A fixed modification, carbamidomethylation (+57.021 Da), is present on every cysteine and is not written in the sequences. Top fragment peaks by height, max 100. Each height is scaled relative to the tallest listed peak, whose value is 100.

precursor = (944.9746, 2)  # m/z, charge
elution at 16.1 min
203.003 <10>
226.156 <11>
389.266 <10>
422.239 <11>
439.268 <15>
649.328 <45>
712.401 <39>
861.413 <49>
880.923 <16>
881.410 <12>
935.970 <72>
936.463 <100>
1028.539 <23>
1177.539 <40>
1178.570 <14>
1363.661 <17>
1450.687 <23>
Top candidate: KPNVSSVSTQPDTGATSGR
Match probability: 0.90
Modifications: none
Formula: C76H129N25O31
Calculated monoisotopic mass: 1887.9286 Da
Intensity explained: 91%
Bond coverage: 7 of 18
Protein: PDZ and LIM domain protein Zasp (PSYICH_LOCUS8488, A0A9P0CZ39)
Position in protein: 1324-1342
Stretches of unproven order: N3-V4, S6-V7, S8-Q10, P11-D12, T13-R19
Marked peaks: 226.156 b(2) | 422.239 b(4)-NH3 | 439.268 b(4) | 649.328 y(7) | 712.401 b(7) | 861.413 y(9) | 880.923 y(18)++ | 935.970 precursor-H2O++ | 936.463 precursor-NH3++ | 1028.539 b(10) | 1177.539 y(12) | 1363.661 y(14) | 1450.687 y(15)

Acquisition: The sample was obtained from Psylliodes chrysocephalus. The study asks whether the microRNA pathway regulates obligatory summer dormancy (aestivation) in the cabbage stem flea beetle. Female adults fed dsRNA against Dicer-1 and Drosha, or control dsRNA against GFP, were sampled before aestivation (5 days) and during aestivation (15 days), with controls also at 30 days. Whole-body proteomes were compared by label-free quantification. Conditions of this sample: material: whole body, adult females (pool of 4). The digest was prepared with trypsin. The fragmentation method was HCD, and the measurements were made on Q Exactive.